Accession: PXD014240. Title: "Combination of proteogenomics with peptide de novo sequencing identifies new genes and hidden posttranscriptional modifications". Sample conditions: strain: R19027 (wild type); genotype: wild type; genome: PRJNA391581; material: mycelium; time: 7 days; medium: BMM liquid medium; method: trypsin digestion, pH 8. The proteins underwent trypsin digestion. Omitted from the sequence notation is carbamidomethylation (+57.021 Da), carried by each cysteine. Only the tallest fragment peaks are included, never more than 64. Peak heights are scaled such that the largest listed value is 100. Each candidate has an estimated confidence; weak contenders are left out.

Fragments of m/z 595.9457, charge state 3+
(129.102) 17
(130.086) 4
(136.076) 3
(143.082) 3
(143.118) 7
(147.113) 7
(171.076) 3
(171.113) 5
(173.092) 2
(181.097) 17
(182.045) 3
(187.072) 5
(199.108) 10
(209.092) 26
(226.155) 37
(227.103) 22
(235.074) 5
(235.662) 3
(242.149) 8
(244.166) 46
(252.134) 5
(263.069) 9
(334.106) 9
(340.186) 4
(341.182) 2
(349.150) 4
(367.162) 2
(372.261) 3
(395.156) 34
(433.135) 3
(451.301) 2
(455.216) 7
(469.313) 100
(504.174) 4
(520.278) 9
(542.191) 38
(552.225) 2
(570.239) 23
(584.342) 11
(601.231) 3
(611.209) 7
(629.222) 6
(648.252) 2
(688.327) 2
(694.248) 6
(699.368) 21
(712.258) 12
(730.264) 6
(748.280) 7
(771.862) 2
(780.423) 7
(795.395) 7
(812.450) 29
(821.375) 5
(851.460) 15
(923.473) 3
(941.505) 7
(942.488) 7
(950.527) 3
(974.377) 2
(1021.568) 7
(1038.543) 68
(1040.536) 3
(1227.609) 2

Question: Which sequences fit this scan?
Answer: EPADM[+15.9949]STPELDDPKPK - 99%

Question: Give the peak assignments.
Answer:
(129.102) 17 y1-H2O
(130.086) 4 y1-NH3
(136.076) 3 none
(143.082) 3 none
(143.118) 7 none
(147.113) 7 y1
(171.076) 3 none
(171.113) 5 none
(173.092) 2 none
(181.097) 17 none
(182.045) 3 none
(187.072) 5 int. AD
(199.108) 10 a2
(209.092) 26 b2-H2O
(226.155) 37 y2-H2O
(227.103) 22 b2
(235.074) 5 int. M[+15.9949]S
(235.662) 3 none
(242.149) 8 none
(244.166) 46 y2
(252.134) 5 none
(263.069) 9 int. DM[+15.9949]
(334.106) 9 int. ADM[+15.9949]
(340.186) 4 int. PEL
(341.182) 2 y6-H2O 2+
(349.150) 4 none
(367.162) 2 none
(372.261) 3 y3
(395.156) 34 b4-H2O
(433.135) 3 none
(451.301) 2 y4-H2O
(455.216) 7 int. PELD
(469.313) 100 y4
(504.174) 4 none
(520.278) 9 none
(542.191) 38 b5-H2O
(552.225) 2 none
(570.239) 23 int. PELDD
(584.342) 11 y5
(601.231) 3 none
(611.209) 7 none
(629.222) 6 b6-H2O
(648.252) 2 none
(688.327) 2 none
(694.248) 6 none
(699.368) 21 y6
(712.258) 12 none
(730.264) 6 none
(748.280) 7 b7
(771.862) 2 none
(780.423) 7 none
(795.395) 7 none
(812.450) 29 y7
(821.375) 5 none
(851.460) 15 none
(923.473) 3 none
(941.505) 7 none
(942.488) 7 none
(950.527) 3 none
(974.377) 2 b9
(1021.568) 7 none
(1038.543) 68 y9
(1040.536) 3 none
(1227.609) 2 none
Probably co-isolated: GIAVAGAVYDKK (2+), giving b2 171.113, b3 242.149, y7 780.423, y8 851.460, y9 950.527, y10 1021.568